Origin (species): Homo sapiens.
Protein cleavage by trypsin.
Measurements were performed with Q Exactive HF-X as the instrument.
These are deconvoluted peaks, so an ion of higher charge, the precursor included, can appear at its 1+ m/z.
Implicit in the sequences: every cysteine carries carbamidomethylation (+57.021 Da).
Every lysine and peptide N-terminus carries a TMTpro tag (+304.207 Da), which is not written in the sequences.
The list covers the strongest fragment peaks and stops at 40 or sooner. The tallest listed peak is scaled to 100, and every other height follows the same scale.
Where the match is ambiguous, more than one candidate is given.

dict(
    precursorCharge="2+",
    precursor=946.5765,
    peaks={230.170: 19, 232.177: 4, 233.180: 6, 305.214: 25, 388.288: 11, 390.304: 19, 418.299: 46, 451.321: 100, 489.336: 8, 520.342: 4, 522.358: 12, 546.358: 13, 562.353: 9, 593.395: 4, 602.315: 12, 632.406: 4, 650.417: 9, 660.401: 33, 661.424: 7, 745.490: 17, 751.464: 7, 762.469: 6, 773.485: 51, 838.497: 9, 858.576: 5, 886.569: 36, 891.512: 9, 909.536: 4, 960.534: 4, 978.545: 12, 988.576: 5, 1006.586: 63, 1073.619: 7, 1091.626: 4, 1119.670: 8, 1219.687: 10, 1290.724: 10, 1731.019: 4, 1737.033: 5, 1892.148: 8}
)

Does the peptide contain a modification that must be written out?
No modification to report.

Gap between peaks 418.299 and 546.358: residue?
The separation is 128.059, consistent with glutamine (Q) at residue mass 128.059.

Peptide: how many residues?
A total of 13 residues.

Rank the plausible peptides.
LQNIIPASTGAAK
Chance of being right: 0.99
Also possible: none

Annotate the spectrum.
cleaved tag (305.214); a1 (390.304); b1 (418.299); y1 (451.321); y2 (522.358); b2 (546.358); y3 (593.395); a3 (632.406); y4 (650.417); b3 (660.401); a4 (745.490); y5 (751.464); b4 (773.485); y6 (838.497); a5 (858.576); b5 (886.569); y7 (909.536); y8-H2O (988.576); y8 (1006.586); y9 (1119.670); parent (1892.148)

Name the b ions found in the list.
b1, b2, b3, b4 and b5.

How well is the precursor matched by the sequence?
The mass error is -0.2 ppm, as the calculated m/z is 946.5767.

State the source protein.
Glyceraldehyde-3-phosphate dehydrogenase (GAPDH, P04406), residues 203 to 215.